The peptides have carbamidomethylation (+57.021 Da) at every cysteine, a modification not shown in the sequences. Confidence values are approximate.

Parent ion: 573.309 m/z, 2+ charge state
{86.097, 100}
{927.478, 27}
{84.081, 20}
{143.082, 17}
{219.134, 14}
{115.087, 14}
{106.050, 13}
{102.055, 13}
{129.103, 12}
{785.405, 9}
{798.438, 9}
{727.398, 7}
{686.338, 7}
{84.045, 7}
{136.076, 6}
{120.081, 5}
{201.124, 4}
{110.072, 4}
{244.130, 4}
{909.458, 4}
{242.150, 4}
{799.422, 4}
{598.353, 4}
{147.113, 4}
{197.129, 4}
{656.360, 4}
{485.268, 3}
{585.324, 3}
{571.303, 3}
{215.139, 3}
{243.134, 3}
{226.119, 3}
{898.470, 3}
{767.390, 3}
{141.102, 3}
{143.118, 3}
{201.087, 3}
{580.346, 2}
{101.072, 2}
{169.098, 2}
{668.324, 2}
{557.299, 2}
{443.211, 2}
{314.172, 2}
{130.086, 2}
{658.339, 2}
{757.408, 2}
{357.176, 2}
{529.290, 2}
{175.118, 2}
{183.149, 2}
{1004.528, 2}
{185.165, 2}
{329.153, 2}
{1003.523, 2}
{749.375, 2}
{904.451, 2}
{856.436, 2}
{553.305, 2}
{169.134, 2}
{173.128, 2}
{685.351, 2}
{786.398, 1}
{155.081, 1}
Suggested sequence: AAVDKLEAELS
Confidence: 0.99
Modifications: none
Formula: C49H84N12O19
Monoisotopic mass: 1144.5976 Da
Share of listed intensity explained: 72%
Backbone bonds with an ion: 9 of 10
From protein: Glutamate--tRNA ligase (gltX, B0MJ99)
Position in protein: 461-471
Protein's organism: Anaerostipes caccae
Observed mass: 1144.603 Da
Order not shown by the fragments: none
Matched peaks:
{86.097, 100} "immonium L/I"
{927.478, 27} "b9"
{84.081, 20} "immonium K-NH3"
{143.082, 17} "b2"
{219.134, 14} "y2"
{115.087, 14} "a2"
{106.050, 13} "y1"
{102.055, 13} "immonium E"
{129.103, 12} "n/a"
{785.405, 9} "n/a"
{798.438, 9} "b8"
{727.398, 7} "b7"
{686.338, 7} "n/a"
{84.045, 7} "immonium E-H2O"
{136.076, 6} "n/a"
{120.081, 5} "n/a"
{201.124, 4} "y2-H2O"
{110.072, 4} "n/a"
{244.130, 4} "internal-DK"
{909.458, 4} "b9-H2O"
{242.150, 4} "b3"
{799.422, 4} "n/a"
{598.353, 4} "b6"
{147.113, 4} "n/a"
{197.129, 4} "n/a"
{656.360, 4} "n/a"
{485.268, 3} "b5"
{585.324, 3} "n/a"
{571.303, 3} "n/a"
{215.139, 3} "internal-LE-CO"
{243.134, 3} "internal-LE"
{226.119, 3} "n/a"
{898.470, 3} "n/a"
{767.390, 3} "n/a"
{141.102, 3} "n/a"
{143.118, 3} "n/a"
{201.087, 3} "internal-EA"
{580.346, 2} "b6-H2O"
{101.072, 2} "n/a"
{169.098, 2} "n/a"
{668.324, 2} "n/a"
{557.299, 2} "n/a"
{443.211, 2} "internal-LEAE"
{314.172, 2} "internal-LEA"
{130.086, 2} "n/a"
{658.339, 2} "n/a"
{757.408, 2} "n/a"
{357.176, 2} "b4"
{529.290, 2} "n/a"
{175.118, 2} "n/a"
{183.149, 2} "n/a"
{1004.528, 2} "y9 isotope"
{185.165, 2} "n/a"
{329.153, 2} "n/a"
{1003.523, 2} "y9"
{749.375, 2} "n/a"
{904.451, 2} "y8"
{856.436, 2} "n/a"
{553.305, 2} "n/a"
{169.134, 2} "n/a"
{173.128, 2} "n/a"
{685.351, 2} "n/a"
{786.398, 1} "n/a"
{155.081, 1} "n/a"

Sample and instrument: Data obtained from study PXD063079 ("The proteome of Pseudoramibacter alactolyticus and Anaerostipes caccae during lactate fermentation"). Organisms in this study: Anaerostipes caccae and Pseudoramibacter alactolyticus. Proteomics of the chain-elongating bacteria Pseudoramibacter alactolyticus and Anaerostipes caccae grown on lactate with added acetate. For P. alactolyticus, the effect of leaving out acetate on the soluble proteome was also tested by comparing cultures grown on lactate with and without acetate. Experimental condition: material: cells; time: mid-exponential phase. Digested with trypsin. Instrument and fragmentation method: Q Exactive, HCD.